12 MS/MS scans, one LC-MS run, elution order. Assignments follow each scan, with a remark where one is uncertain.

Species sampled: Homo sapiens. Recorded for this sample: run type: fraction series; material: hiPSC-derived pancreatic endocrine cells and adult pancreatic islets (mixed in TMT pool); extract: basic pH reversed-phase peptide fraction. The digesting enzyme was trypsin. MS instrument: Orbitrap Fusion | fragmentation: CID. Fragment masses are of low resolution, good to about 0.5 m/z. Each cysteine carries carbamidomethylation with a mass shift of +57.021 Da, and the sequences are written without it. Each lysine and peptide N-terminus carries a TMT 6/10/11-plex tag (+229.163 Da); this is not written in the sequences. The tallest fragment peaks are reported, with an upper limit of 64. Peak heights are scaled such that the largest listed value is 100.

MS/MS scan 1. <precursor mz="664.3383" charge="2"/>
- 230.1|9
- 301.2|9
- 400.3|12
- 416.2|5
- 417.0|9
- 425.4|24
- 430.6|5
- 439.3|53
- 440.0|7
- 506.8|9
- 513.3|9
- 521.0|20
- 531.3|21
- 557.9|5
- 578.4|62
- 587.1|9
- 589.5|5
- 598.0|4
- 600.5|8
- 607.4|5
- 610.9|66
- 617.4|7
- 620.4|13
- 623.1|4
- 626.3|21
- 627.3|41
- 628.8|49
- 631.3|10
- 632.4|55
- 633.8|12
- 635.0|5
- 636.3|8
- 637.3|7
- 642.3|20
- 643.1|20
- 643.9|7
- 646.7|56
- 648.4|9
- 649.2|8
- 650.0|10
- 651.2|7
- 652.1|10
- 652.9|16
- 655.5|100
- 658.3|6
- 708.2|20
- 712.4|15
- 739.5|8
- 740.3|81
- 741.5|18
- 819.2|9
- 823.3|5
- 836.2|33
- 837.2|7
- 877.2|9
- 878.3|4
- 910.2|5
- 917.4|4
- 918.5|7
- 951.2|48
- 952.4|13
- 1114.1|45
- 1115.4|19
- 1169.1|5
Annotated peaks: 531.3: b3 +STL, 823.3: b5 +EY, 513.3: b3-H2O, 642.3: b4-H2O, 400.3: b2-H2O or y3-H2O, 655.5: precursor-H2O 2+
Candidate: STLEYSNER
How sure: 0.85
Close rivals: another sequence or form (prob. 0.15)
Modified residues: only the fixed ones
Formula: C53[13C]4H91N14[15N]O21
Monoisotopic mass: 1326.6618 Da
Error: +0.1 ppm
Intensity explained: 14%
Cleavages seen: 2 of 8
From protein: ATP-binding cassette sub-family C member 8 (ABCC8, Q09428)
Neutral mass: 1326.662 Da

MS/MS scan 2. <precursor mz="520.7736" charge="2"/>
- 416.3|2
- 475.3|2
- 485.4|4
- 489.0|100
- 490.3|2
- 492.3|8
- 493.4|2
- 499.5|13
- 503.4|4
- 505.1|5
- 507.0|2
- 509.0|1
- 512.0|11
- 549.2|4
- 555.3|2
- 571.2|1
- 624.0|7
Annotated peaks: 492.3: y4, 549.2: b3 +GM(+15.99)D, 475.3: y4-NH3, 416.3: b2-H2O, 512.0: precursor-H2O 2+, 493.4: y4 isotope
Candidate: GM(+15.99)DFIGR
How sure: 0.60
Close rivals: another sequence or form (prob. 0.40)
Neutral mass: 1039.533 Da

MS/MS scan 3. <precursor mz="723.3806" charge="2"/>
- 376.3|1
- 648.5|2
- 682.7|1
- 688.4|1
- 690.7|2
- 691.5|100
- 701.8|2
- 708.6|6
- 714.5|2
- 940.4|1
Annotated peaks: 376.3: y1 +K, 714.5: precursor-H2O 2+
Candidate: M(+15.99)EQCYLK
How sure: 0.90
Close rivals: -
Modified residues: oxidation on M1
Formula: C57[13C]8H106N12[15N]2O18S2
Monoisotopic mass: 1444.7460 Da
Error: +0.4 ppm
Intensity explained: 3%
Cleavages seen: 1 of 6
From protein: Fibrillin-2 (FBN2, P35556)
Neutral mass: 1444.747 Da

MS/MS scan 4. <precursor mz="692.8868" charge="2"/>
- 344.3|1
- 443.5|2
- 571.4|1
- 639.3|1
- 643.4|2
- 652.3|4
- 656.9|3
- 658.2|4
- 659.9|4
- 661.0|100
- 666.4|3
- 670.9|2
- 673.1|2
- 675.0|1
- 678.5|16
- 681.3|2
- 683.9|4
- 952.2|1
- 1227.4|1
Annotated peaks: 344.3: b1 +N, 571.4: b3 +VQ, 683.9: precursor-H2O 2+
Candidate: NVQSM(+15.99)FGK
How sure: 0.90
Close rivals: -
Modified residues: oxidation on M5
Formula: C55[13C]8H103N13[15N]2O17S
Monoisotopic mass: 1383.7586 Da
Error: +0.3 ppm
Intensity explained: 4%
Cleavages seen: 2 of 7
From protein: Integrator complex subunit 14 (INTS14, Q96SY0)
Neutral mass: 1383.759 Da

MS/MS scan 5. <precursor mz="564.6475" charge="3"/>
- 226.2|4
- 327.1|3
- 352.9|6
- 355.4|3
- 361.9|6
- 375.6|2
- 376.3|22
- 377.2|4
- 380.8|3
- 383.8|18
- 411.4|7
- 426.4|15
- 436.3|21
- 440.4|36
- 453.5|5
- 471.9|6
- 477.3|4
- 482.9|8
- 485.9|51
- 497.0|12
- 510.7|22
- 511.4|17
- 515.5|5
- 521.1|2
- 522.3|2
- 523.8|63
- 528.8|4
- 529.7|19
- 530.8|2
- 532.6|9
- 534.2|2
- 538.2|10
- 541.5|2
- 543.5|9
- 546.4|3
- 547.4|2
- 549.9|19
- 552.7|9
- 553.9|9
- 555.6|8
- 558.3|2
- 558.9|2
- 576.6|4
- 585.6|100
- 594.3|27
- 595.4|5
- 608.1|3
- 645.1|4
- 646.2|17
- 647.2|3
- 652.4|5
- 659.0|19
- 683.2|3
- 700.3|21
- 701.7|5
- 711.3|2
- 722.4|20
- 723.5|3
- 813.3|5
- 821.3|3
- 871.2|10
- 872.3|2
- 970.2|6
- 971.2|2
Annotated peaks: 376.3: y1 +K, 594.3: y3 +AF, 722.4: y4 +Q, 411.4: y5 2+ +V, 523.8: y7 2+ +PQ, 646.2: b3 +QCQ, 871.2: b5 +PQ, 436.3: b5 2+, 485.9: b6 2+ +V, 549.9: b7 2+ +Q, 585.6: b8 2+ +A, 659.0: b9 2+ +F, 377.2: y1 isotope, 595.4: y3 isotope, 647.2: b3 isotope, 723.5: y4 isotope, 872.3: b5 isotope
Candidate: QCQPQVQAFK
How sure: 0.99
Close rivals: -
Modified residues: only the fixed ones
Formula: C69[13C]8H124N18[15N]2O20S
Monoisotopic mass: 1690.9231 Da
Error: -1.4 ppm
Intensity explained: 54%
Cleavages seen: 6 of 9
From protein: Cytochrome c oxidase assembly factor 4 homolog, mitochondrial (COA4, Q9NYJ1)
Neutral mass: 1690.921 Da

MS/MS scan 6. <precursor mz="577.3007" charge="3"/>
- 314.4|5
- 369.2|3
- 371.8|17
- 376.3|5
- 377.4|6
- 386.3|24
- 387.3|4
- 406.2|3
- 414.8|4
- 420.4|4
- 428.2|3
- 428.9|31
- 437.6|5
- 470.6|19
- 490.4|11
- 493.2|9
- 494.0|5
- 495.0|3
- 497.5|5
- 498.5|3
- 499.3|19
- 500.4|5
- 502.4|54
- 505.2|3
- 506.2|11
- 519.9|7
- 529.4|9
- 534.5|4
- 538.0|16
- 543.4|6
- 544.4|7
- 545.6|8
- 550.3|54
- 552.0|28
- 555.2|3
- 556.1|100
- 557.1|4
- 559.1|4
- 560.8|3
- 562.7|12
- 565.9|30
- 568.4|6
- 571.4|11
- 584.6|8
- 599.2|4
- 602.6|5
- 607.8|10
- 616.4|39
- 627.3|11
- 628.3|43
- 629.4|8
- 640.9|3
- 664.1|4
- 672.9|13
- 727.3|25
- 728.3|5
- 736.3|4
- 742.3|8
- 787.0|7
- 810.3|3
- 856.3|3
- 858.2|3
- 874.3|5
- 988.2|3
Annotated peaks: 386.3: y3 +PNR, 499.3: y4 +I, 628.3: y5 +E, 727.3: y6 +V, 490.4: b2 +FL, 627.3: b3 +H, 742.3: b4 +D, 371.8: b4 2+, 428.9: b5 2+ +N, 502.4: b6 2+ +M(+15.99), 552.0: b7 2+ +V, 616.4: b8 2+ +E, 672.9: b9 2+ +I, 493.2: b6-H2O 2+, 607.8: b8-NH3 2+ or b8-H2O 2+, 571.4: precursor-H2O 3+, 387.3: y3 isotope, 500.4: y4 isotope, 629.4: y5 isotope, 728.3: y6 isotope
Candidate: FLHDNM(+15.99)VEIPNR
How sure: 0.99
Close rivals: -
Modified residues: oxidation on M6
Formula: C73[13C]4H121N20[15N]O22S
Monoisotopic mass: 1728.8820 Da
Error: -1.0 ppm
Intensity explained: 47%
Cleavages seen: 8 of 11
From protein: DNA ligase 3 (LIG3, P49916)
Neutral mass: 1728.880 Da

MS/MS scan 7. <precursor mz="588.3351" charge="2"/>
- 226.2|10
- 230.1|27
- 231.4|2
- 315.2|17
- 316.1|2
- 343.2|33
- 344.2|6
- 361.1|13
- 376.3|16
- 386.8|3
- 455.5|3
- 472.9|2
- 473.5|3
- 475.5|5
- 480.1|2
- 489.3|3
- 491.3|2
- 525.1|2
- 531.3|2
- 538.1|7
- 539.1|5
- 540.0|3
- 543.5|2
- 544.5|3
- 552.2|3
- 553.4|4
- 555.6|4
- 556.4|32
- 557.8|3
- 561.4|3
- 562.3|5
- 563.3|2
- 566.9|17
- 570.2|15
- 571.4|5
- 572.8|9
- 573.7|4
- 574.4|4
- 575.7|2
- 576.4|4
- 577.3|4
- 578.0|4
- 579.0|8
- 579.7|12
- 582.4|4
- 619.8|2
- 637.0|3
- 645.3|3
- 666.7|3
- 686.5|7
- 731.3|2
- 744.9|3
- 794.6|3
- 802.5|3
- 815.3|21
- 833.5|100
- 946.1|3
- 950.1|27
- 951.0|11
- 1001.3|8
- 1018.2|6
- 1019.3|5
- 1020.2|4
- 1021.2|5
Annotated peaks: 361.1: y3 +GER, 833.5: y7, 343.2: b1 +I, 686.5: b4 +PVF, 1001.3: b7 +EGE, 315.2: a1, 815.3: b5 or y7-H2O
Candidate: IPVFEGER
How sure: 0.95
Close rivals: -
Modified residues: only the fixed ones
Formula: C51[13C]4H87N12[15N]O15
Monoisotopic mass: 1174.6549 Da
Error: +0.6 ppm
Intensity explained: 37%
Cleavages seen: 4 of 7
From protein: Metal transporter CNNM2 (CNNM2, Q9H8M5)
Neutral mass: 1174.656 Da

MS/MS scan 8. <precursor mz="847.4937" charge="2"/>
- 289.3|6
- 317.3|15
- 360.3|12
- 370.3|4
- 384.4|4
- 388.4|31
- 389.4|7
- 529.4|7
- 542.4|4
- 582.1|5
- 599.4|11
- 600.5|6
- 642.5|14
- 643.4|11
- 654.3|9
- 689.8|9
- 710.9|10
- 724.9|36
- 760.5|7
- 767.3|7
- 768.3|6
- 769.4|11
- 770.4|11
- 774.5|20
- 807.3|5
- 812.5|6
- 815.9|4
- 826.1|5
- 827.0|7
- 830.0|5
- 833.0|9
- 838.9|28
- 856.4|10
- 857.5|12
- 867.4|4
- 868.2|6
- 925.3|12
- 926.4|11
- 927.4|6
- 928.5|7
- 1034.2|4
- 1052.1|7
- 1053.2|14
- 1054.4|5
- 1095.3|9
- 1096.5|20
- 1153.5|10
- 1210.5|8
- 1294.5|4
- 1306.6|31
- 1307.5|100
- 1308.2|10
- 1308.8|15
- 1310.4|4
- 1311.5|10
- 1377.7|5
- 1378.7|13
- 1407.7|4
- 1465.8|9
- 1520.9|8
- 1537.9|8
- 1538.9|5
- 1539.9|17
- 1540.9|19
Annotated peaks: 769.4: y7, 856.4: y8 +S, 1306.6: y14, 1377.7: y15 +A, 689.8: y15 2+, 317.3: b1 +S, 388.4: b2 +A, 542.4: b4 +PG, 599.4: b5 +G, 767.3: b7 +PA, 925.3: b9 +AS, 384.4: y3-NH3, 370.3: b2-H2O, 289.3: a1, 360.3: a2, 654.3: y14 2+ or y6-H2O, 389.4: b2 isotope, 600.5: b5 isotope
Candidate: SAPGGPAASPSALLLR
How sure: 0.90
Close rivals: -
Modified residues: only the fixed ones
Formula: C72[13C]4H129N20[15N]O22
Monoisotopic mass: 1692.9726 Da
Error: +0.2 ppm
Intensity explained: 26%
Cleavages seen: 7 of 15
From protein: E3 ubiquitin-protein ligase TRIM71 (TRIM71, Q2Q1W2)
Neutral mass: 1692.973 Da

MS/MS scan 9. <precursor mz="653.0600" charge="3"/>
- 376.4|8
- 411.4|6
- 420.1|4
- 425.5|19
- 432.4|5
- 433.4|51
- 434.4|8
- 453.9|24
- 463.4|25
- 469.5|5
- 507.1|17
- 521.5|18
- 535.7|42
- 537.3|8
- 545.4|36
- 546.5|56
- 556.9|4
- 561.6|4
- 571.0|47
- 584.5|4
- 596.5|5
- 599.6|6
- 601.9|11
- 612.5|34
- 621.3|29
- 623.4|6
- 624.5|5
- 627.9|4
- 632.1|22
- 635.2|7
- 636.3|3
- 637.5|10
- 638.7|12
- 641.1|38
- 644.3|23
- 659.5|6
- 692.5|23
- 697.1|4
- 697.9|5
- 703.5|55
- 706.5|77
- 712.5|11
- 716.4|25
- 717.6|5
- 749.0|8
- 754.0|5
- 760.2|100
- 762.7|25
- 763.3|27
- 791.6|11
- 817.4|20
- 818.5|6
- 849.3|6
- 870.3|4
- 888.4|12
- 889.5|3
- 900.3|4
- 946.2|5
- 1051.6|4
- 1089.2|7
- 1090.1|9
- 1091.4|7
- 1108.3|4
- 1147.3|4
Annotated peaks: 376.4: y1 +K, 433.4: y2 +G, 546.5: y3 +I, 659.5: y4 +L, 716.4: y5 +G, 817.4: y6 +T, 1051.6: y8 +YA, 623.4: y10 2+ +HG, 584.5: b3 +ILQ, 712.5: b4 +Q, 849.3: b5 +H, 425.5: b5 2+, 453.9: b6 2+ +G, 535.7: b7 2+ +Y, 571.0: b8 2+ +A, 621.3: b9 2+ +T, 706.5: b11 2+ +GL, 763.3: b12 2+ +I, 791.6: b13 2+ +G, 612.5: b9-H2O 2+, 888.4: y7 or b6-H2O, 434.4: y2 isotope, 717.6: y5 isotope, 818.5: y6 isotope
Candidate: ILQQHGYATGLIGK
How sure: 0.99
Close rivals: -
Modified residues: only the fixed ones
Formula: C84[13C]8H151N21[15N]2O23
Monoisotopic mass: 1956.1562 Da
Error: +1.0 ppm
Intensity explained: 49%
Cleavages seen: 11 of 13
From protein: Arylsulfatase D (ARSD, P51689)
Neutral mass: 1956.158 Da

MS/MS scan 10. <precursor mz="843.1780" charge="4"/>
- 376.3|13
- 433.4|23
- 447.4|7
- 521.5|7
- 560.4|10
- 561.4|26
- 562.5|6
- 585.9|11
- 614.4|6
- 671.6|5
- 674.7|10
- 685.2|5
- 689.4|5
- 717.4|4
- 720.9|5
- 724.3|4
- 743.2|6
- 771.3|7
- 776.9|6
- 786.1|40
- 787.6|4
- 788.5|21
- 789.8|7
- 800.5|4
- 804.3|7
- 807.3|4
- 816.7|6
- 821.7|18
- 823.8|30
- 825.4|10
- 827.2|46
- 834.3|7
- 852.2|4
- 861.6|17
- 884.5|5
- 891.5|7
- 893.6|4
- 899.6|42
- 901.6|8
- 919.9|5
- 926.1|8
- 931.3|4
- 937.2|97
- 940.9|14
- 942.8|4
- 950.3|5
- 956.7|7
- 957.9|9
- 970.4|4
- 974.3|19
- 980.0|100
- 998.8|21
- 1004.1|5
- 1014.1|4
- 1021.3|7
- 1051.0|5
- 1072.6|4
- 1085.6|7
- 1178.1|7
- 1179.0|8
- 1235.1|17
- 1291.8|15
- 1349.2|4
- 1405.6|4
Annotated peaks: 376.3: y1 +K, 433.4: y2 +G, 561.4: y3 +Q, 674.7: y4 +L, 788.5: y5 +N, 901.6: y6 +I, 585.9: b7 2+, 827.2: b12 2+, 891.5: b13 2+ +E, 940.9: b14 2+ +V, 1085.6: b16 2+ +CE, 1179.0: b18 2+ +GE, 1235.1: b19 2+ +L, 823.8: b19 3+, 1291.8: b20 2+ +I, 861.6: b20 3+, 899.6: b21 3+ +N, 937.2: b22 3+ +L, 980.0: b23 3+ +Q, 786.1: b18 3+ or y12-H2O 2+, 562.5: y3 isotope
Candidate: EREHNFQPGDNVEVCEGELINLQGK
How sure: 0.99
Close rivals: -
Modified residues: only the fixed ones
Formula: C138[13C]8H231N39[15N]2O48S
Monoisotopic mass: 3368.6825 Da
Error: +0.1 ppm
Intensity explained: 66%
Cleavages seen: 12 of 24
From protein: Transcription elongation factor SPT5 (SUPT5H, O00267)
Neutral mass: 3368.683 Da

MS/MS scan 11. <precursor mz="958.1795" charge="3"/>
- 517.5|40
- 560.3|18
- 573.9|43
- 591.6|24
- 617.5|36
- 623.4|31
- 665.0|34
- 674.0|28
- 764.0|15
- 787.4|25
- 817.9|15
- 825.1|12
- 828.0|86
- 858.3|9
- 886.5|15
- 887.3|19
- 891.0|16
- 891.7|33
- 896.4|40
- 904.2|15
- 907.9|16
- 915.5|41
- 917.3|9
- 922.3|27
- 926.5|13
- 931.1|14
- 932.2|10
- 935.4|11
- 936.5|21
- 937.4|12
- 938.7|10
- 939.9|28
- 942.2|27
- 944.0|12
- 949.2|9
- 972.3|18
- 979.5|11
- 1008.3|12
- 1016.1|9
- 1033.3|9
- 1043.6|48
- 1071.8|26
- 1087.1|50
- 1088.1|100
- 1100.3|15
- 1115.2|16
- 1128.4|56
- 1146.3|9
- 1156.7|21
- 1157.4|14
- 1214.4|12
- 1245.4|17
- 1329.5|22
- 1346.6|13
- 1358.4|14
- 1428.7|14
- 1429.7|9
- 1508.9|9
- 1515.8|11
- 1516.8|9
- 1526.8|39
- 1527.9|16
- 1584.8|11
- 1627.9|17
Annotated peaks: 560.3: y3 +PSK, 617.5: y4 +G, 787.4: y6 +GL, 915.5: y8 +GA, 1043.6: y10 +AG, 1526.8: y15, 764.0: y15 2+, 1627.9: y16 +T, 896.4: b6, 517.5: b7 2+ +H, 573.9: b8 2+ +L, 623.4: b9 2+ +V, 674.0: b10 2+ +T, 887.3: b14 2+, 979.5: b17 2+ +GAG, 1008.3: b18 2+ +G, 1128.4: b21 2+ +AGL, 1157.4: b22 2+ +G, 942.2: b16-H2O 2+, 1527.9: y15 isotope
Candidate: YTPAYAHLVTPAEEGAGGAGLGPSK
How sure: 0.99
Close rivals: -
Modified residues: only the fixed ones
Formula: C124[13C]8H204N30[15N]2O39
Monoisotopic mass: 2871.5173 Da
Error: -0.2 ppm
Intensity explained: 40%
Cleavages seen: 12 of 24
From protein: Peroxisomal targeting signal 1 receptor (PEX5, P50542)
Neutral mass: 2871.517 Da

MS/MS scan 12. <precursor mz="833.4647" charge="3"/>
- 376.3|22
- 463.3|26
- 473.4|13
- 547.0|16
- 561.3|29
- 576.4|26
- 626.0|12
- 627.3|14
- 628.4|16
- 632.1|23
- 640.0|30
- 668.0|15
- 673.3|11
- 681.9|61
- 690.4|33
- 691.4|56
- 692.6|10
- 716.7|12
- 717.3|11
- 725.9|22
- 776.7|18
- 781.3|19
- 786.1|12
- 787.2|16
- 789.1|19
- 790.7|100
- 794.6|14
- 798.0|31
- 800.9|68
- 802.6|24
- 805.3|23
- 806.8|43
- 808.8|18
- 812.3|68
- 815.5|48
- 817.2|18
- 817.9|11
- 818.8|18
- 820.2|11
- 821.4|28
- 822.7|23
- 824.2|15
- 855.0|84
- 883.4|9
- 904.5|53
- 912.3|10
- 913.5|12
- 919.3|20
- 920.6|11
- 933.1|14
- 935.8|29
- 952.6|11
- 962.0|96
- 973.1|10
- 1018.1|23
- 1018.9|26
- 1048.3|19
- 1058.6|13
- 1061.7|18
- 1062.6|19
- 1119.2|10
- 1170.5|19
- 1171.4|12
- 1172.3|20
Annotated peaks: 376.3: y1 +K, 463.3: y2 +S, 576.4: y3 +L, 691.4: y4 +D, 821.4: y12 2+, 473.4: b5 2+, 547.0: b6 2+ +F, 640.0: b7 2+ +W, 690.4: b8 2+ +T, 725.9: b9 2+ +A, 790.7: b10 2+ +E, 855.0: b11 2+ +E, 904.5: b12 2+ +V, 962.0: b13 2+ +D
Candidate: KAEASFWTAEEVDLSK
How sure: 0.99
Close rivals: -
Modified residues: only the fixed ones
Formula: C105[13C]12H183N22[15N]3O34
Monoisotopic mass: 2497.3673 Da
Error: +2.0 ppm
Intensity explained: 37%
Cleavages seen: 12 of 15
From protein: Ribonucleoside-diphosphate reductase subunit M2 (RRM2, P31350)
Neutral mass: 2497.372 Da